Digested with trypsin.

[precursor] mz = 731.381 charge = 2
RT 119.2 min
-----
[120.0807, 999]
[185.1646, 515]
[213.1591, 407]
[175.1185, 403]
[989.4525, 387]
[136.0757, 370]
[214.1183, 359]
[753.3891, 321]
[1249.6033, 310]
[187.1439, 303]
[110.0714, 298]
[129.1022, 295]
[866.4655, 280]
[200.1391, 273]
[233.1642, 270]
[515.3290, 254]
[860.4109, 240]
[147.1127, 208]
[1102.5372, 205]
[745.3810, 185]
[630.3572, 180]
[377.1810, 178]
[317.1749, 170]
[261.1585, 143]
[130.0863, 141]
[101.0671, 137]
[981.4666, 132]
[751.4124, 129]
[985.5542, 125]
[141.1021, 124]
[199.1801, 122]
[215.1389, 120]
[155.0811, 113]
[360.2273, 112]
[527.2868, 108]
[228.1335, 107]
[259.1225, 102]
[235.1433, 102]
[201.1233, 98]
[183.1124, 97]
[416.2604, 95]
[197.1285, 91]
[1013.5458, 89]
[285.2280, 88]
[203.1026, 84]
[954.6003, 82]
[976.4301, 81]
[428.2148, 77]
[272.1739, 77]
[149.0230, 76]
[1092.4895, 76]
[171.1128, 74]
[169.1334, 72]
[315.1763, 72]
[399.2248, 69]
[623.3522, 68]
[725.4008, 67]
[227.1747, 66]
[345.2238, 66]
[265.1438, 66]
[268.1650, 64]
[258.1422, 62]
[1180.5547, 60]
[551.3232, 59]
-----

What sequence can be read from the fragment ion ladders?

Precursor (2+) at m/z 731.381: neutral mass 1460.747 Da.

y ladder (C-terminus first), start = water + proton (19.018):
y1 175.1185: +156.1007 = R
y3 345.2238: +170.1053 = a gap that could be A + V, or G + L/I
y4 416.2604: +71.0366 = A
y5 515.3290: +99.0686 = V
y6 630.3572: +115.0282 = D
y7 745.3810: +115.0238 = D
y8 860.4109: +115.0299 = D
y9 989.4525: +129.0416 = E
y10 1102.5372: +113.0847 = L/I
y11 1249.6033: +147.0661 = F
Step from the last y ion to MH+: 212.15 = a gap that could be L/I + V

b fragments, read from the N-terminus, starting with one proton (1.007):
b2 213.1591: +212.1518 = a gap that could be L/I + V
b3 360.2273: +147.0682 = F

From these steps alone: {212.1518}FLEDDDVA{170.1053}R. L is written for L/I.

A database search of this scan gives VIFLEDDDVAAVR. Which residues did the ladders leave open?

The gap of 212.1518 is VI, calculated 212.152.
The gap of 170.1053 is AV, calculated 170.106.
Calculated mass 1460.751 Da; observed 1460.747 Da.

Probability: 99%
What each peak is:
120.0807: Imm-F
175.1185: y1
185.1646: a2
213.1591: b2
345.2238: y3
360.2273: b3
416.2604: y4
515.3290: y5
630.3572: y6
745.3810: y7
860.4109: y8
989.4525: y9
1102.5372: y10
1249.6033: y11